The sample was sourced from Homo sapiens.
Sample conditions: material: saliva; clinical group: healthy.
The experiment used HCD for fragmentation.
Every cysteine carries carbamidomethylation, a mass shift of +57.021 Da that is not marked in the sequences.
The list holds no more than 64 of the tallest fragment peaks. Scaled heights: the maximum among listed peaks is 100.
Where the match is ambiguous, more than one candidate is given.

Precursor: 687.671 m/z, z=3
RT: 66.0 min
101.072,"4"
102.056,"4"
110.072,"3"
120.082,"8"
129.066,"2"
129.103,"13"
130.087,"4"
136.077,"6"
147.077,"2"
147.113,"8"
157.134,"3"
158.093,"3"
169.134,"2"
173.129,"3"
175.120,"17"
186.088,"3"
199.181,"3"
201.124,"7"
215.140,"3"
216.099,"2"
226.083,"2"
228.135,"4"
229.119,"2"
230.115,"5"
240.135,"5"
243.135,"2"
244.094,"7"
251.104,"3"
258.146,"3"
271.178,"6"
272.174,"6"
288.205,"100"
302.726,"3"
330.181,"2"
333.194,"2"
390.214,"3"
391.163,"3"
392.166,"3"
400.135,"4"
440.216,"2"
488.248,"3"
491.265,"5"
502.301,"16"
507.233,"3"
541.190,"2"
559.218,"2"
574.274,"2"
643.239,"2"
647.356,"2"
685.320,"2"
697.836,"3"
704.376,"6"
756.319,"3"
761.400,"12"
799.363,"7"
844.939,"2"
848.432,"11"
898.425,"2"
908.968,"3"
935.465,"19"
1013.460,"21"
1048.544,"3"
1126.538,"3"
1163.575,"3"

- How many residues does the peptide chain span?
  Number of residues: 20.

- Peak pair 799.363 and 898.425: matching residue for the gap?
  Spacing 99.062 -> valine (V), residue mass 99.068.

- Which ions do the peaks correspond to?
  - 147.113: y1 +K
- 333.194: y2 +W
- 390.214: y3 +G
- 491.265: y4 +T
- 647.356: y6 +GV
- 704.376: y7 +G
- 761.400: y8 +G
- 848.432: y9 +S
- 935.465: y10 +S
- 1048.544: y11 +I
- 1163.575: y12 +D
- 258.146: b2 +KE
- 685.320: b6
- 799.363: b7 +N
- 898.425: b8 +V
- 1013.460: b9 +D
- 507.233: b9++
- 1126.538: b10 +I
- 129.103: y1-H2O
- 130.087: y1-NH3
- 240.135: b2-H2O
- 102.056: immonium E

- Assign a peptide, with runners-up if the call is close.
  {"KEPNSENVDISSGGGVTGWK": "secure, 99%"}

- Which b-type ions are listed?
  b2, b6, b7, b8, b9 and b10.

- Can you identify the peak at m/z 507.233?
  The annotation at m/z 507.233 is b9++, which stands for the first 9 residues (KEPNSENVD), charge 2+.